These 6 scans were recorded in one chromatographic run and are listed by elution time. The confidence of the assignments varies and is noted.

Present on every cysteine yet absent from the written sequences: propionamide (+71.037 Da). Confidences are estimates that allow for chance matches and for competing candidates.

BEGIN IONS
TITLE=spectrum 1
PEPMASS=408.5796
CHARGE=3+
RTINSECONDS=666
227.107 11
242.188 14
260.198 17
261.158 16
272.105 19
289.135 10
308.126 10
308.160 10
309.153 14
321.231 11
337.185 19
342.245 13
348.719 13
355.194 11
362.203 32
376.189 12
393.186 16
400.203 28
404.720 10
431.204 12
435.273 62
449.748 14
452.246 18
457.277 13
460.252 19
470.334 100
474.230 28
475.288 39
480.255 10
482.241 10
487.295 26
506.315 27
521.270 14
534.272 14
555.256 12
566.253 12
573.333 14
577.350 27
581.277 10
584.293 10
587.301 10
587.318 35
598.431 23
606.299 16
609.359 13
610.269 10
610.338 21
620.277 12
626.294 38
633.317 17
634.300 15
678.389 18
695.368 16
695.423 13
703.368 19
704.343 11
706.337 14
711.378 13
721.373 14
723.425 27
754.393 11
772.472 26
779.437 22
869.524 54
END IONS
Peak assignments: 260.20 -> y2 +LK, 470.33 -> y4 +PI, 598.43 -> y5 +K, 772.47 -> y6 +C, 869.52 -> y7 +P, 435.27 -> y7²⁺, 355.19 -> b3 +KPE, 452.25 -> b4 +P, 626.29 -> b5 +C, 754.39 -> b6 +K, 242.19 -> y2-H2O, 337.19 -> b3-H2O, 400.20 -> internal PCK, 610.34 -> internal PCKPI, 723.43 -> internal PCKPIL
First choice: KPEPCKPILK [99%]
Calculated mass: 1222.7108 Da; Share of listed intensity explained: 38%; Organism: Homo sapiens

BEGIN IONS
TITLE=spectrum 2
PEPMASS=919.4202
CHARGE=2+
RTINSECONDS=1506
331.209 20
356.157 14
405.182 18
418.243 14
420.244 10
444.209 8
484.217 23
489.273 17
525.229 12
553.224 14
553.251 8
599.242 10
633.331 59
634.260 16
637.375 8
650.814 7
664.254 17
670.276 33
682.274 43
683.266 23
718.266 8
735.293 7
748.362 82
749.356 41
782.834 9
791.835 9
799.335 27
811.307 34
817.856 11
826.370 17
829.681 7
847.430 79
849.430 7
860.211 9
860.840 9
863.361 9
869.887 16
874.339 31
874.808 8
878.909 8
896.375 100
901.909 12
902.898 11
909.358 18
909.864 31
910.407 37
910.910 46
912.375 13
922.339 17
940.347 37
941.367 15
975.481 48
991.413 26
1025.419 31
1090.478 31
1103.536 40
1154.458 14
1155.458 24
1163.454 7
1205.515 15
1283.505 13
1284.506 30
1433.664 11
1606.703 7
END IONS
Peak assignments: 331.21 -> y3 +VGR, 418.24 -> y4 +S, 489.27 -> y5 +A, 633.33 -> y7 +GS, 748.36 -> y8 +D, 847.43 -> y9 +V, 975.48 -> y10 +Q, 1103.54 -> y11 +Q, 1433.66 -> y14 +DNT, 826.37 -> y16²⁺ +AM[+15.9949], 869.89 -> y17²⁺ +S, 405.18 -> b4, 634.26 -> b6 +DN, 735.29 -> b7 +T, 863.36 -> b8 +Q, 991.41 -> b9 +Q, 1090.48 -> b10 +V, 1205.52 -> b11 +D, 1606.70 -> b16, 650.81 -> y13-H2O²⁺, 817.86 -> y16-NH3²⁺, 718.27 -> b7-NH3, 910.41 -> prec-H2O²⁺, 910.91 -> prec-NH3²⁺
First choice: VSAM[+15.9949]DNTQQVDGSASVGR [99%]
Calculated mass: 1836.8272 Da; Share of listed intensity explained: 45%; Organism: Homo sapiens

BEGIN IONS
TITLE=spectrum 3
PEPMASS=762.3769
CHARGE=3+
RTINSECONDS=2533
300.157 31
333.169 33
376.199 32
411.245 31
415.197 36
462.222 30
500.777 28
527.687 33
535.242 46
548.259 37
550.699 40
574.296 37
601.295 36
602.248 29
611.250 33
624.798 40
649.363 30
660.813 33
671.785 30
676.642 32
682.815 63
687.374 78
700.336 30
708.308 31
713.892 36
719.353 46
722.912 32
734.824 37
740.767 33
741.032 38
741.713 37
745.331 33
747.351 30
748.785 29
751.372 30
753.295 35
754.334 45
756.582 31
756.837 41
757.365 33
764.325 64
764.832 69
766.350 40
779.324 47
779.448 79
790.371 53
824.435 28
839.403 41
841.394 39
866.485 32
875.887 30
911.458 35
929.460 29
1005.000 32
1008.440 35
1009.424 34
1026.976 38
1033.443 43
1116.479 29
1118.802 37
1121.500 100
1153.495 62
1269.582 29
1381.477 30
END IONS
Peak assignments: 687.37 -> y7, 824.44 -> y8 +H, 790.37 -> y14²⁺, 1026.98 -> y18-NH3²⁺
First choice: KSDIYVCM[+15.9949]ISYAHNVAAQGK [60%]; something else [40%]

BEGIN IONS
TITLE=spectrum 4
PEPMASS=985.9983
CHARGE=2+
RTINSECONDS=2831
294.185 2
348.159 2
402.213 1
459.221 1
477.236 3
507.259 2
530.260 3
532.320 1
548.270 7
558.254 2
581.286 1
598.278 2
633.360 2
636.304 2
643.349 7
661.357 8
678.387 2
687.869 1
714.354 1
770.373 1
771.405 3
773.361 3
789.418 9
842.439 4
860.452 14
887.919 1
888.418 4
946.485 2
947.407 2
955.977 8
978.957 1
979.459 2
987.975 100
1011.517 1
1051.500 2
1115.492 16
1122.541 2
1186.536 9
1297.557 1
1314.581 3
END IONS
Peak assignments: 598.28 -> b6, 770.37 -> b8 +AT, 1011.52 -> b10 +QL
First choice: [-17.0265]-QNTTLGATQLSERPACVK [60%]; something else [40%]

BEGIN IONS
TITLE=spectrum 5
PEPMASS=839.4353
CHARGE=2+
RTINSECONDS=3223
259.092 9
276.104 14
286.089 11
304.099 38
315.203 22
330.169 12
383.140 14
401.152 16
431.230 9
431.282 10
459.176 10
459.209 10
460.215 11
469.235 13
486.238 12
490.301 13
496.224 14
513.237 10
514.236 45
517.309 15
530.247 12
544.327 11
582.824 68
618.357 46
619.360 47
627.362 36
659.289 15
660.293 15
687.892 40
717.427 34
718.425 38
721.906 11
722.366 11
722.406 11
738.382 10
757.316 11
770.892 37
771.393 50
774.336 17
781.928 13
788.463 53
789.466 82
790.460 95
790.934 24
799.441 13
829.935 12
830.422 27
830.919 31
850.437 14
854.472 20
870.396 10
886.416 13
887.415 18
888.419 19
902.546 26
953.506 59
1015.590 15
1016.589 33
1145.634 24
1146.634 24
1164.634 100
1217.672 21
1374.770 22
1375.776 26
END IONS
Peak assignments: 315.20 -> y3 +PAK, 854.47 -> y8, 1164.63 -> y11 +PNV, 582.82 -> y11²⁺, 1374.77 -> y13 +PI, 687.89 -> y13²⁺, 304.10 -> b2 +EC, 401.15 -> b3 +P, 514.24 -> b4 +I, 1146.63 -> y11-H2O, 286.09 -> b2-H2O, 383.14 -> b3-H2O, 496.22 -> b4-H2O, 276.10 -> a2, 486.24 -> a4, 830.42 -> prec-H2O²⁺, 830.92 -> prec-NH3²⁺, 1375.78 -> y13 M+1
First choice: ECPIPNVQNSPIPAK [90%]
Calculated mass: 1676.8556 Da; Share of listed intensity explained: 34%; Organism: Homo sapiens

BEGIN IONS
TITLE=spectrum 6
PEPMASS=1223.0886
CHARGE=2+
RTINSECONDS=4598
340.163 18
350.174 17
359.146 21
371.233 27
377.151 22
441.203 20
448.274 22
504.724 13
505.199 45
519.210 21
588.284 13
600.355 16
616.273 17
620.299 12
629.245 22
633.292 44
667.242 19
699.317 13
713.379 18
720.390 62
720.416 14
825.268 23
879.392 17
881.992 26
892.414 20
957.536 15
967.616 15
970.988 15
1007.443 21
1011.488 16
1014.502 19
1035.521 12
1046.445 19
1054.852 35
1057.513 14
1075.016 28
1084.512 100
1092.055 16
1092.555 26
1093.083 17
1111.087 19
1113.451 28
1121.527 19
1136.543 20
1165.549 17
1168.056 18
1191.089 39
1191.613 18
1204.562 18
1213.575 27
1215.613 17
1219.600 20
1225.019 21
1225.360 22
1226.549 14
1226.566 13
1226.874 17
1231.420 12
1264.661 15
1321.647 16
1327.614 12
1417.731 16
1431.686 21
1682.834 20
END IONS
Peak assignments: 720.39 -> y6, 1014.50 -> y8 +YM, 1226.57 -> y10 +PD, 970.99 -> y16²⁺, 1035.52 -> y17²⁺ +E, 1092.06 -> y18²⁺ +L, 505.20 -> b4, 633.29 -> b5 +K, 1007.44 -> b8 +PNY, 1219.60 -> b10 +IV, 1431.69 -> b12 +PD, 616.27 -> b5-NH3, 1191.61 -> a10, 1191.09 -> prec-CH4SO²⁺, 1092.56 -> y18²⁺ M+1
First choice: M[+15.9949]DLEKPNYIVPDYMPVVYDK [90%]
Calculated mass: 2444.1644 Da; Share of listed intensity explained: 28%; Organism: Homo sapiens

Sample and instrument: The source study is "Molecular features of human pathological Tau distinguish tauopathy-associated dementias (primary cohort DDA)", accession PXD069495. Sampled organism(s): Homo sapiens. Sample conditions: material: cerebral cortex; clinical group: chronic traumatic encephalopathy; extract: sarkosyl-insoluble fraction. Enzyme: trypsin. These spectra were measured on timsTOF Pro.